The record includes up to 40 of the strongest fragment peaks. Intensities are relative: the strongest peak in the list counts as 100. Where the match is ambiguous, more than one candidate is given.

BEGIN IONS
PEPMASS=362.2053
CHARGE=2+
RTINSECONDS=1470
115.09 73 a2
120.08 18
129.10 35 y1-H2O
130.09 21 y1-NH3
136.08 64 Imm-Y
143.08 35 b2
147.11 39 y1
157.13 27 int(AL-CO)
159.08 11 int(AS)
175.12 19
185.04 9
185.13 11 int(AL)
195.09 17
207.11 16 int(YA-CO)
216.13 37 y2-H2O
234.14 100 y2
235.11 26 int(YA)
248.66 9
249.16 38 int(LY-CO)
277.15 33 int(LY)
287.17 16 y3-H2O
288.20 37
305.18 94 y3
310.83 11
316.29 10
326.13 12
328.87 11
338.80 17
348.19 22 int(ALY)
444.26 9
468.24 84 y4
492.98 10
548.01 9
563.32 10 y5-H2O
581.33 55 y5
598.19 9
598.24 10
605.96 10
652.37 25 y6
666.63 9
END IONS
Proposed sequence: AALYASK - 99%
PTMs: none
Calculated mass: 722.3963 Da
Mass error: -0.3 ppm
Matched intensity: 79%
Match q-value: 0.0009
Residues the ladder does not order: none

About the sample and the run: The sample material stems from Chlamydomonas reinhardtii. The sample: material: soluble secretome of mating gametes; extract: SDS-PAGE gel slice, tryptic digest. Proteins were subjected to digestion with trypsin. Run on Orbitrap Fusion.